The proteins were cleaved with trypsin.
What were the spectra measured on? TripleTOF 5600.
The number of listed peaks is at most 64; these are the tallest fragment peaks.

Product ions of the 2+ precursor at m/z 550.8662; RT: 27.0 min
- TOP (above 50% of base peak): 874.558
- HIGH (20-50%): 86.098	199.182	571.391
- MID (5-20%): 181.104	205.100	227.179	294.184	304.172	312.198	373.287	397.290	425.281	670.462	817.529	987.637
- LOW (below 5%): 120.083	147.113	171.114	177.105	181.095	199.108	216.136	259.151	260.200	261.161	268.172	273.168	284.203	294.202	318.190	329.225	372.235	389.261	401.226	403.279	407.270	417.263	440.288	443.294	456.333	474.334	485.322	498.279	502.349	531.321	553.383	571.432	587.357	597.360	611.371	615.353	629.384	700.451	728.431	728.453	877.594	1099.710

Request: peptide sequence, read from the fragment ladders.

Precursor neutral mass is 1099.718 Da (m/z 550.8662, charge state 2+).

Reading the y ions from the C-terminus, with water plus a proton (19.018) as the start:
y1 147.113: +128.095 = K
y2 260.200: +113.087 = L/I
y3 373.287: +113.087 = L/I
y4 474.334: +101.047 = T
y5 571.391: +97.057 = P
y6 670.462: +99.071 = V
y7 817.529: +147.067 = F
y8 874.558: +57.029 = G
y9 987.637: +113.079 = L/I
What remains between the final y ion and the whole peptide (MH+)? 113.09 = L/I

b series | from N-terminus | start H+ (1.007):
b2 227.179: +226.172 = maybe L/I + L/I
b3 284.203: +57.024 = G
b ion 728.453: +444.250 = an unresolved gap
Taking water and the last b ion from MH+ leaves 354.26 = an unresolved gap

Spectrum assigned to IIGFVPTLLK (calc. 1099.701 Da). Caveat: nothing in these steps tells L from I.

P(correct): 99%
Annotation:
86.098	immonium L/I
120.083	immonium F
147.113	y1
171.114	int IG
177.105	int GF-CO
181.104	int PT-H2O
199.108	int PT
199.182	a2
205.100	int GF
227.179	b2
260.200	y2
284.203	b3
294.184	int PTL-H2O
304.172	int GFV
312.198	int PTL
318.190	int IGF
373.287	y3
401.226	int GFVP
425.281	int PTLL
474.334	y4
485.322	y9-H2O++
553.383	y5-H2O
571.391	y5
670.462	y6
700.451	a7
728.453	b7
817.529	y7
874.558	y8
987.637	y9